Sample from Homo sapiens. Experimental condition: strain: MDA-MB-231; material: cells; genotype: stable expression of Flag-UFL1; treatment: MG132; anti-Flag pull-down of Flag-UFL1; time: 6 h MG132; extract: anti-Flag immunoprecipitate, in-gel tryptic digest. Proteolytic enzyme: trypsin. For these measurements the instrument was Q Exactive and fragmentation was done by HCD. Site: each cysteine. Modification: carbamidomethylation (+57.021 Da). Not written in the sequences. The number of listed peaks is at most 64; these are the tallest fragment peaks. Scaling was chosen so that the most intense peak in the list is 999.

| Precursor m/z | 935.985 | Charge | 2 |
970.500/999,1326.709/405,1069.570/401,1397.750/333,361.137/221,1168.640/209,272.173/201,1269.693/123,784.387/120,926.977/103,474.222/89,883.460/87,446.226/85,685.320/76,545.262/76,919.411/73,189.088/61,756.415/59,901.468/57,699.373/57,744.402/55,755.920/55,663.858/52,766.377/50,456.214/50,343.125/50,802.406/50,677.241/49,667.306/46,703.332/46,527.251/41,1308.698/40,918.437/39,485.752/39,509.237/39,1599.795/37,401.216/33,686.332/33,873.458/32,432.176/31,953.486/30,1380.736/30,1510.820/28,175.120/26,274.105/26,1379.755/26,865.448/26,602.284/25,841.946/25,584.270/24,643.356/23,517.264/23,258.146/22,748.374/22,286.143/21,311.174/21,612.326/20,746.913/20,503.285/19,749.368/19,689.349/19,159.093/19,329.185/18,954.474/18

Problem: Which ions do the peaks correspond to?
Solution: 175.120 = y1+, 189.088 = b2+, 258.146 = int(KE), 272.173 = y2+, 274.105 = int(TGD), 286.143 = int(GDI), 329.185 = int(AGTV), 343.125 = b4-H2O+, 361.137 = b4+, 401.216 = y3+, 446.226 = a5+, 456.214 = b5-H2O+, 474.222 = b5+, 517.264 = a6+, 527.251 = b6-H2O+, 545.262 = b6+, 584.270 = b7-H2O+, 602.284 = b7+, 643.356 = y5+, 663.858 = y12++, 685.320 = b8-H2O+, 699.373 = y13++, 703.332 = b8+, 744.402 = y6+, 746.913 = y14-H2O++, 755.920 = y14++, 756.415 = y14++ 13C, 784.387 = b9-H2O+, 802.406 = b9+, 841.946 = y16++, 883.460 = b10-H2O+, 901.468 = b10+, 926.977 = p-H2O++, 970.500 = y8+, 1069.570 = y9+, 1168.640 = y10+, 1269.693 = y11+, 1308.698 = y12-H2O+, 1326.709 = y12+, 1397.750 = y13+, 1510.820 = y14+, 1599.795 = b16+

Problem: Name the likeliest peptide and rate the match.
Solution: STGDIAGTVVPETNKEPR, probability 99%

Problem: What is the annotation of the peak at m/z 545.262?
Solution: The ion b6+ accounts for m/z 545.262: the first 6 residues (STGDIA), charge 1+.

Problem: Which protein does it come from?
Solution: Tight junction protein 2 (TJP2, Q9UDY2), residues 461 to 478.

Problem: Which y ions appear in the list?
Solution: y1, y2, y3, y5, y6, y8, y9, y10, y11, y12, y13, y14 and y16.